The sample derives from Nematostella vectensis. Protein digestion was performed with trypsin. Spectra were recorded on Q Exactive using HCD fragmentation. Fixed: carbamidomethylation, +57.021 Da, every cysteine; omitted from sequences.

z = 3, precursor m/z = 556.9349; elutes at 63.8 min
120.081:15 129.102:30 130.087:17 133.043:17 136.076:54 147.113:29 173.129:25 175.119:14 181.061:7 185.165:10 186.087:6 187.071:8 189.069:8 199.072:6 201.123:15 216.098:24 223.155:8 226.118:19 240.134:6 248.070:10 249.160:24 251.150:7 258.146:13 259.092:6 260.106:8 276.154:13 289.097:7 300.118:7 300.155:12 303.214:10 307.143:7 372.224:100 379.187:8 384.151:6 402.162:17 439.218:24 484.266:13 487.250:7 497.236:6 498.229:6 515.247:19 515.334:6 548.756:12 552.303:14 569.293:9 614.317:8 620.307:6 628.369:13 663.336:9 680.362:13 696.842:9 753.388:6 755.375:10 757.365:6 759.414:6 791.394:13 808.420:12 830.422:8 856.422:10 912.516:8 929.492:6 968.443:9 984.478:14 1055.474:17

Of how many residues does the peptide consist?
Number of residues: 14.

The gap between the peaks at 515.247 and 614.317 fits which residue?
Gap: 99.070 | Match: valine (V) | Residue mass: 99.068

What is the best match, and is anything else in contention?
SQGEIVSCQQIYEK
Estimated confidence: firm, 99%

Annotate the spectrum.
y1 (147.11) | y2 (276.15) | y3 (439.22) | y4 (552.30) | y5 (680.36) | y6 (808.42) | y7 (968.44) | y8 (1055.47) | b2 (216.10) | b4 (402.16) | b5 (515.25) | b6 (614.32) | y1-H2O (129.10) | y1-NH3 (130.09) | y2-H2O (258.15) | y5-NH3 (663.34) | b2-NH3 (199.07) | b4-H2O (384.15) | b5-H2O (497.24) | a5 (487.25) | GEI internal (300.16) | imm(C(cam)) (133.04) | imm(Y) (136.08)

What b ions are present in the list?
b2, b4, b5 and b6.